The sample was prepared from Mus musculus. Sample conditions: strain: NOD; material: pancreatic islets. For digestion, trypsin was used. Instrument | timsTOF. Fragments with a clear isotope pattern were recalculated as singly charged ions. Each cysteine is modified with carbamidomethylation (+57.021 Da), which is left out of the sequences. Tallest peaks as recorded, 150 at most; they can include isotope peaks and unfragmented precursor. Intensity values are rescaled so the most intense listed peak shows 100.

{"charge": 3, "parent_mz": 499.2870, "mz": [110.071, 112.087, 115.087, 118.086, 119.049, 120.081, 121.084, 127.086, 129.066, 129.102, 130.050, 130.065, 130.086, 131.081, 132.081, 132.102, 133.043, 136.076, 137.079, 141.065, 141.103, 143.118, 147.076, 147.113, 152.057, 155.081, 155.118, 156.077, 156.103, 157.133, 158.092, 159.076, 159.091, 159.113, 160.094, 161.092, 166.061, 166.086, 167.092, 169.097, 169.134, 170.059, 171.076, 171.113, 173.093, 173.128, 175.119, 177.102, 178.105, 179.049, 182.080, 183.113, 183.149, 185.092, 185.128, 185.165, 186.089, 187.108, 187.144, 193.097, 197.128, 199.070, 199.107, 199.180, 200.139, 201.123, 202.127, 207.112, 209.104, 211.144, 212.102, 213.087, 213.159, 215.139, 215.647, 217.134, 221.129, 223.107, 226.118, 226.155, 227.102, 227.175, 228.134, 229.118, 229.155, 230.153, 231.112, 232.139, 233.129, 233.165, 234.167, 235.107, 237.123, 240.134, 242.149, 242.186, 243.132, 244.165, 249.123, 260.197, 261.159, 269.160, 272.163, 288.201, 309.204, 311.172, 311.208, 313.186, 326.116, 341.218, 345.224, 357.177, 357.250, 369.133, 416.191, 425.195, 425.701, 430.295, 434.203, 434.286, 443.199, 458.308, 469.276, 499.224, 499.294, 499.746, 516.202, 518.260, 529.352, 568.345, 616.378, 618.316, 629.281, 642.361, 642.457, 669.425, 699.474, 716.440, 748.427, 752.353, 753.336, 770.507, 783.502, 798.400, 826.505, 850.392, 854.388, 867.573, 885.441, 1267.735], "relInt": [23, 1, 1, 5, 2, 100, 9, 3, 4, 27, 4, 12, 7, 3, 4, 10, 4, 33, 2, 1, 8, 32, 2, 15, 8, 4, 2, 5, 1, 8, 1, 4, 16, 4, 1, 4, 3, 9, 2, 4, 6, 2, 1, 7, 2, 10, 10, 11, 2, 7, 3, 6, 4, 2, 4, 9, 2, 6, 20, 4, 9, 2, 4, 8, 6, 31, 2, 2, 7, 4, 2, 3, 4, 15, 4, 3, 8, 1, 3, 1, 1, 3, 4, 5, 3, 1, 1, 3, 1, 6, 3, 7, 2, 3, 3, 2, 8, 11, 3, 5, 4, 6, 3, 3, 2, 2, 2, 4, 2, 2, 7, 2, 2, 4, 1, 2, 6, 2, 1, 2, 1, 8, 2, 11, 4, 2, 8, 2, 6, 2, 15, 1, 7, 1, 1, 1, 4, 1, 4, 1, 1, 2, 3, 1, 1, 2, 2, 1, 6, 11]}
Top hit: AHCFLPAGIVAVLK
Est. probability: 0.99
Not ruled out: none found
PTMs: only the fixed ones | Formula: C70H114N18O16S | Precursor mass error: +0.7 ppm | Matched intensity: 28% | Bonds covered: 9 of 13 | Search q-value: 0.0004 | Protein: Protein ecdysoneless homolog (Ecd, Q9CS74) | Location: 209-222 | Protein's organism: Mus musculus | Neutral mass: 1494.839 Da | Residues the ladder does not order: A1-H2, I9-V12
What each peak is: 147.113 -> y1, 260.197 -> y2, 642.457 -> y6, 699.474 -> y7, 770.507 -> y8, 867.573 -> y9, 434.286 -> y9 2+, 209.104 -> b2, 369.133 -> b3, 516.202 -> b4, 629.281 -> b5, 854.388 -> b8, 129.102 -> y1-H2O, 130.086 -> y1-NH3, 242.186 -> y2-H2O, 748.427 -> parent 2+, 226.118 -> internal PAG, 242.149 -> internal AGI, 341.218 -> internal AGIV, 110.071 -> H immonium, 120.081 -> F immonium, 133.043 -> C(cam) immonium, 121.084 -> F immonium isotope